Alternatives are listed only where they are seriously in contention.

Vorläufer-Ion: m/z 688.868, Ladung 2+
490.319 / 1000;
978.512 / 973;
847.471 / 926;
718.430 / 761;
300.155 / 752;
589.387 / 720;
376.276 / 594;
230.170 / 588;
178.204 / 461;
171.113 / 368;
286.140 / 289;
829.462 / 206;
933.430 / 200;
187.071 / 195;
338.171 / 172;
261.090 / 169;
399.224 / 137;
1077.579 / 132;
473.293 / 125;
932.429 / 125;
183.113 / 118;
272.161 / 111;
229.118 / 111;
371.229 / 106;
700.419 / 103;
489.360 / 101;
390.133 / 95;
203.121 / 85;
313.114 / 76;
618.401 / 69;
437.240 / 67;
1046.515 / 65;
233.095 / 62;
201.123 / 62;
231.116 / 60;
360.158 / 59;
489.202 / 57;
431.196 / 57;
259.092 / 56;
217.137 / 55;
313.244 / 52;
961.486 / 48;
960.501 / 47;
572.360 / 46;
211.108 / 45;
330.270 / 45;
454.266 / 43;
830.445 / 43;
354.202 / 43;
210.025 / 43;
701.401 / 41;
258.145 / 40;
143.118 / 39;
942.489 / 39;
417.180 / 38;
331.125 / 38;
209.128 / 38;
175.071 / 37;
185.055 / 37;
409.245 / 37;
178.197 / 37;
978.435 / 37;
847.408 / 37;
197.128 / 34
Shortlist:
* LGEVMEEVNK[+229.1629]: 0.99
Modifications: a TMT 6/10/11-plex tag on K10; Formula: C56[13C]4H102N13[15N]O20S; Theoretical neutral mass: 1375.7220 Da; Intensity explained: 81%; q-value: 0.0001; Species: Mus musculus; Neutral mass: 1375.721 Da; Residues the ladder does not order: L1-G2
Peak identities:
490.319 / 1000 = y2;
978.512 / 973 = y6;
847.471 / 926 = y5;
718.430 / 761 = y4;
300.155 / 752 = b3;
589.387 / 720 = y3;
376.276 / 594 = y1;
230.170 / 588 = intact tag;
178.204 / 461 = ?;
171.113 / 368 = b2;
286.140 / 289 = int. GEV;
829.462 / 206 = y5-H2O;
933.430 / 200 = ?;
187.071 / 195 = int. GE;
338.171 / 172 = ?;
261.090 / 169 = int. ME;
399.224 / 137 = b4;
1077.579 / 132 = y7;
473.293 / 125 = y2-NH3;
932.429 / 125 = ?;
183.113 / 118 = ?;
272.161 / 111 = a3;
229.118 / 111 = int. EV;
371.229 / 106 = a4;
700.419 / 103 = y4-H2O;
489.360 / 101 = ?;
390.133 / 95 = int. MEE;
203.121 / 85 = int. VM-CO;
313.114 / 76 = ?;
618.401 / 69 = ?;
437.240 / 67 = ?;
1046.515 / 65 = ?;
233.095 / 62 = int. ME-CO;
201.123 / 62 = int. EV-CO;
231.116 / 60 = int. VM;
360.158 / 59 = int. EVM;
489.202 / 57 = int. EVME;
431.196 / 57 = ?;
259.092 / 56 = int. EE;
217.137 / 55 = ?;
313.244 / 52 = ?;
961.486 / 48 = y6-NH3;
960.501 / 47 = y6-H2O;
572.360 / 46 = y3-NH3;
211.108 / 45 = int. EV-H2O;
330.270 / 45 = ?;
454.266 / 43 = ?;
830.445 / 43 = y5-NH3;
354.202 / 43 = ?;
210.025 / 43 = ?;
701.401 / 41 = y4-NH3;
258.145 / 40 = ?;
143.118 / 39 = a2;
942.489 / 39 = ?;
417.180 / 38 = int. GEVM;
331.125 / 38 = ?;
209.128 / 38 = ?;
175.071 / 37 = ?;
185.055 / 37 = ?;
409.245 / 37 = ?;
178.197 / 37 = ?;
978.435 / 37 = ?;
847.408 / 37 = ?;
197.128 / 34 = ?

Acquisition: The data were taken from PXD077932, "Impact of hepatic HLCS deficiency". Species sampled: Mus musculus. The sample was digested using trypsin. Data were collected with HCD fragmentation on Orbitrap Fusion Lumos.